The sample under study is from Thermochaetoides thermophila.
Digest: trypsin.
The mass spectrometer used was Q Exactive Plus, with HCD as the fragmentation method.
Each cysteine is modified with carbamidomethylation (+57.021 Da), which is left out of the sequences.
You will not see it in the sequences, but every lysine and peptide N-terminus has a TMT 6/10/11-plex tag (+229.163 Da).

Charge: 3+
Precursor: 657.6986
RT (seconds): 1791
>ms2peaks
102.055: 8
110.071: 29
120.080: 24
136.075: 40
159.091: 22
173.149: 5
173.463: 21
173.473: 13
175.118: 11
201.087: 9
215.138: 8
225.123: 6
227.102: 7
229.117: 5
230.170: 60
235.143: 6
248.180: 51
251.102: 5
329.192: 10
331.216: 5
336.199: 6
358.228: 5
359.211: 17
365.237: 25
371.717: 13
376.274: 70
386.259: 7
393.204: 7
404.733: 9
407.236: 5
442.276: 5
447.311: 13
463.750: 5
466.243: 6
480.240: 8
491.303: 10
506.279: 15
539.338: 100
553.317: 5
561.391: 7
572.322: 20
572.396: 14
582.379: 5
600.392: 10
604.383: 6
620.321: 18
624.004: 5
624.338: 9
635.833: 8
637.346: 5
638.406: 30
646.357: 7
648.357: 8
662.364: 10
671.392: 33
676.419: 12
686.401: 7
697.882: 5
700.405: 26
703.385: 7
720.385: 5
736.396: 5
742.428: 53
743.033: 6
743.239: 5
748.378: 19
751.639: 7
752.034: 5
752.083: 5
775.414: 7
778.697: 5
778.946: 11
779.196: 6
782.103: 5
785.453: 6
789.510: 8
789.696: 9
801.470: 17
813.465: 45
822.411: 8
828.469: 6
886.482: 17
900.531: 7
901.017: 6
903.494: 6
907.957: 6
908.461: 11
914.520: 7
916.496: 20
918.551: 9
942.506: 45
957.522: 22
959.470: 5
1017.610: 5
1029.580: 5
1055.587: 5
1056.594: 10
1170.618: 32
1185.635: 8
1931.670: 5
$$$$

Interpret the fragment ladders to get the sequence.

The uncharged mass of the precursor at m/z 657.6986 (3+) is 1970.074 Da.

y series from the C-terminal end, starting value H2O + H+ (19.018):
y1 376.274: +357.256 = K(+229.16)
y2 539.338: +163.064 = Y
y3 638.406: +99.068 = V
y4 801.470: +163.064 = Y
y5 916.496: +115.026 = D
y6 1029.580: +113.084 = L/I
Intact peptide (MH+) less the final y ion: 941.50 = a gap of unknown composition

We read the b series from the N-terminus, starting from a proton (1.007):
b1 358.228: +357.221 = Q with the terminal +229.16
b3 572.322: +214.094 = maybe D + V; order not shown
b4 671.392: +99.070 = V
b5 742.428: +71.036 = A
b6 813.465: +71.037 = A
b7 942.506: +129.041 = E
b8 1055.587: +113.081 = L/I
b9 1170.618: +115.031 = D

These singly charged ions give only part of the sequence: Q<214.094>VAAELDYVYK. Mass does not tell L from I, so L stands for either.

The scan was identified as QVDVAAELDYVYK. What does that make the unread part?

214.094: VD, 214.095 by calculation
Calculated mass 1970.077 Da; observed 1970.074 Da.

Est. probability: 0.99
Assigned peaks:
mz,ion
376.27,y1
539.34,y2
638.41,y3
801.47,y4
916.50,y5
1029.58,y6
358.23,b1
572.32,b3
671.39,b4
742.43,b5
813.47,b6
942.51,b7
1055.59,b8
1170.62,b9
102.06,immonium E
136.08,immonium Y
230.17,intact tag